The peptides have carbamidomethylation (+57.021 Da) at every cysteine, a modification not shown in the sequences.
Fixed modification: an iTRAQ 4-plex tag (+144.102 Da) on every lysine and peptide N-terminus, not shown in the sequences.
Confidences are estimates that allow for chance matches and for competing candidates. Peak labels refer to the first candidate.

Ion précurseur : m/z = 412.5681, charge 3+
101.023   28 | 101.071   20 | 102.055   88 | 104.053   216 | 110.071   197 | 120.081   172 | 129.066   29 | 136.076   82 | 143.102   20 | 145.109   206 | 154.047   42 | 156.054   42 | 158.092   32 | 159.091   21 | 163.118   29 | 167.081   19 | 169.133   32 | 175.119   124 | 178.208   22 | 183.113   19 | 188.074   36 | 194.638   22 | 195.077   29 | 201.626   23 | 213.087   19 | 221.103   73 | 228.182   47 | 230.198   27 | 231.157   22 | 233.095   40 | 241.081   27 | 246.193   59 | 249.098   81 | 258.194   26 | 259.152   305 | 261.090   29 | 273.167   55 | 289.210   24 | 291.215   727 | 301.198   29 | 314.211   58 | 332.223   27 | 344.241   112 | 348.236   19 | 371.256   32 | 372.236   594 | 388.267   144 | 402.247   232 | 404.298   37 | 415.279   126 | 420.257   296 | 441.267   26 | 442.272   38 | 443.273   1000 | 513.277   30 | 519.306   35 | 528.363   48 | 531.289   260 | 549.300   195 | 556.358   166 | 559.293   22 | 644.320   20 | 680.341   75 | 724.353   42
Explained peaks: imm E 102.06, imm M 104.05, cleaved tag 145.11, y2-H2O 2+ 201.63, a1 231.16, ME-CO internal 233.10, b1 259.15, ME internal 261.09, y1 291.22, a2 344.24, b2 372.24, y2-H2O 402.25, a3 415.28, y2 420.26, b3 443.27, a4 528.36, y3-H2O 531.29, y3 549.30, b4 556.36, y4 680.34
Possible sequences:
#1 NLAIMEEK (confidence 99%)
Elemental formula: C48[13C]6H94N12[15N]2O16S | Cleavages seen: 7 of 7 | Protein: Cation channel sperm-associated protein 3 (Catsper3, Q80W99) | Location: 287-294

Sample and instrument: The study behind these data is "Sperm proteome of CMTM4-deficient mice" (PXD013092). Species: Mus musculus. Conditions of this sample: material: sperm; itraq mix: Cmtm4 knockout and wild type. The digesting enzyme was trypsin. Acquisition was done on Q Exactive.